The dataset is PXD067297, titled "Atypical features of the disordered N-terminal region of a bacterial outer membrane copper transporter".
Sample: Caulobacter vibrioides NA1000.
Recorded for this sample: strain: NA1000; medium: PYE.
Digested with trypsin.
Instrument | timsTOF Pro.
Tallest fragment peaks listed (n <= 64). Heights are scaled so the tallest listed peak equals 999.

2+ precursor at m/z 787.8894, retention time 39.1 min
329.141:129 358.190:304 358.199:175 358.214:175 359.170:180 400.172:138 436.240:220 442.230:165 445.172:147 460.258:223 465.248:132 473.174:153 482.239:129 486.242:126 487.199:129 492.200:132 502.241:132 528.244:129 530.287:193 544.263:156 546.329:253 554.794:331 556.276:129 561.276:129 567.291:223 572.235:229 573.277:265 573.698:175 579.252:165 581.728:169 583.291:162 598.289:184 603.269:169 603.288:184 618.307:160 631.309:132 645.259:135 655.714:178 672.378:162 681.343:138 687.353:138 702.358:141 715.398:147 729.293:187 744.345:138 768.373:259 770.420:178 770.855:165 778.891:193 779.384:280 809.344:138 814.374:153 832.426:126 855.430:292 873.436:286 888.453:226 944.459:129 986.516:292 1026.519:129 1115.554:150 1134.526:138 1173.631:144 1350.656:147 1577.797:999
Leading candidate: VDNLM(ox)IELDGTPNK - highly likely
Monoisotopic mass: 1573.7658 Da
Precursor mass error: -1.0 ppm
Intensity explained: 23%
Backbone bonds with an ion: 6 of 13
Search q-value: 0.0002
Protein: Enolase (eno, B8GW68)
Protein positions: 90-103
Taxon: Caulobacter vibrioides
Observed mass: 1573.764 Da
Residues the ladder does not order: V1-N3, E7-L8, D9-T11, P12-K14
Fragment matches:
329.141 129 b3
358.190 304 ?
358.199 175 ?
358.214 175 y3
359.170 180 ?
400.172 138 ?
436.240 220 ?
442.230 165 b4
445.172 147 ?
460.258 223 ?
465.248 132 ?
473.174 153 ?
482.239 129 ?
486.242 126 ?
487.199 129 ?
492.200 132 ?
502.241 132 ?
528.244 129 ?
530.287 193 ?
544.263 156 ?
546.329 253 ?
554.794 331 ?
556.276 129 ?
561.276 129 ?
567.291 223 ?
572.235 229 b5-17
573.277 265 ?
573.698 175 ?
579.252 165 ?
581.728 169 ?
583.291 162 ?
598.289 184 ?
603.269 169 ?
603.288 184 ?
618.307 160 ?
631.309 132 y6
645.259 135 ?
655.714 178 ?
672.378 162 ?
681.343 138 ?
687.353 138 ?
702.358 141 b6
715.398 147 ?
729.293 187 ?
744.345 138 ?
768.373 259 ?
770.420 178 ?
770.855 165 ?
778.891 193 precursor-18^2
779.384 280 precursor-17^2
809.344 138 ?
814.374 153 b7-17
832.426 126 ?
855.430 292 y8-18
873.436 286 y8
888.453 226 ?
944.459 129 b8
986.516 292 y9
1026.519 129 ?
1115.554 150 y10-18
1134.526 138 ?
1173.631 144 ?
1350.656 147 ?
1577.797 999 ?